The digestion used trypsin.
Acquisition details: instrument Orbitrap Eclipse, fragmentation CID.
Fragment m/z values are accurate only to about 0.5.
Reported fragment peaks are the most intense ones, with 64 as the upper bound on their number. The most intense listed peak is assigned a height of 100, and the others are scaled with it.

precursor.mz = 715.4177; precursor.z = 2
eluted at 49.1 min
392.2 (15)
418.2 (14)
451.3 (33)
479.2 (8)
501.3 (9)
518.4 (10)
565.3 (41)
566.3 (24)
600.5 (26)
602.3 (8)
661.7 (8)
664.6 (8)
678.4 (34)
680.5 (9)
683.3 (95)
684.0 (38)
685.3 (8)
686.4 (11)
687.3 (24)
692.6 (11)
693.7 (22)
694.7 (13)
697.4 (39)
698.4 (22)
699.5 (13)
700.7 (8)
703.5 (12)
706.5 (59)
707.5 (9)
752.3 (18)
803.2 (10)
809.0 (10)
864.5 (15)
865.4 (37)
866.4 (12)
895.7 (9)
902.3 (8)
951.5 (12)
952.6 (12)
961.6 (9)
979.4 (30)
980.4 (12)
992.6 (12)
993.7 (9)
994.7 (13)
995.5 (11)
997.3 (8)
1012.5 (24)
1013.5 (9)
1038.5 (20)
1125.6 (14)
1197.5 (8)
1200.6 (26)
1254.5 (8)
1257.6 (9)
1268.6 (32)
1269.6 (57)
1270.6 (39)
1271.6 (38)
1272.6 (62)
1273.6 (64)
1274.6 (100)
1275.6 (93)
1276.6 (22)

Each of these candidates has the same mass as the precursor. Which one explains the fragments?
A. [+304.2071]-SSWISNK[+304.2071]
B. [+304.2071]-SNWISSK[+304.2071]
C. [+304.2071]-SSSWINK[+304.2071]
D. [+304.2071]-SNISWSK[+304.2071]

Chosen: C ([+304.2071]-SSSWINK[+304.2071]). Matched b and y ions stand at 8 for A, 5 for B, 12 for C and 5 for D.

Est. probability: 99%
Fragment annotation:
392.2,b1
451.3,y1
479.2,b2
565.3,y2
566.3,b3
678.4,y3
706.5,p-H2O²⁺
752.3,b4
864.5,y4
865.4,b5
866.4,b5 iso1
951.5,y5
979.4,b6
980.4,b6 iso1
1038.5,y6